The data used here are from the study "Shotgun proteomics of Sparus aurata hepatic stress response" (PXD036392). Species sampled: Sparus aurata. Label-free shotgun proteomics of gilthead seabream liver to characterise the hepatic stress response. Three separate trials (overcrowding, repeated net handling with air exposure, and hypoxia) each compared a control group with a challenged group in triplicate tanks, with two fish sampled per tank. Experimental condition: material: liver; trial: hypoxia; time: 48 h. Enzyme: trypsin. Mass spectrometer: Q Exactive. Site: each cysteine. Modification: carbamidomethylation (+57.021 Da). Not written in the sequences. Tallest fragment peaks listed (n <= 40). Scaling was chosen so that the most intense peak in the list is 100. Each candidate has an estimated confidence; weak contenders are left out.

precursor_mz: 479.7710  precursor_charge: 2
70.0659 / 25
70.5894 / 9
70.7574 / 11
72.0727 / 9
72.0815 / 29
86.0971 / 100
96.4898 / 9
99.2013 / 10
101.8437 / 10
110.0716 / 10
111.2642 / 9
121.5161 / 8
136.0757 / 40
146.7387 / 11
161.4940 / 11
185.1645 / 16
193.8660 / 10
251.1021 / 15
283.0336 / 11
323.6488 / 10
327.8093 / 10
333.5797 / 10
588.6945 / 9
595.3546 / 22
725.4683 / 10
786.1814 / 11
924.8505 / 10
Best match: YSLPLTHK - fairly confident, 90%
Formula: C45H71N11O12
Calculated mass: 957.5284 Da
Error: -1.0 ppm
Explained intensity: 48%
Bonds covered: 2 of 7
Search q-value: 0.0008
Protein match: NADH-cytochrome b5 reductase (LOC115585987, A0A671VNW4)
Neutral mass: 957.527 Da
Order taken from the database: Y1-S2, P4-K8
Peaks accounted for: y5+ at 595.3546, b2+ at 251.1021, Imm-P at 70.0659, Imm-L/I at 86.0971, Imm-H at 110.0716, Imm-Y at 136.0757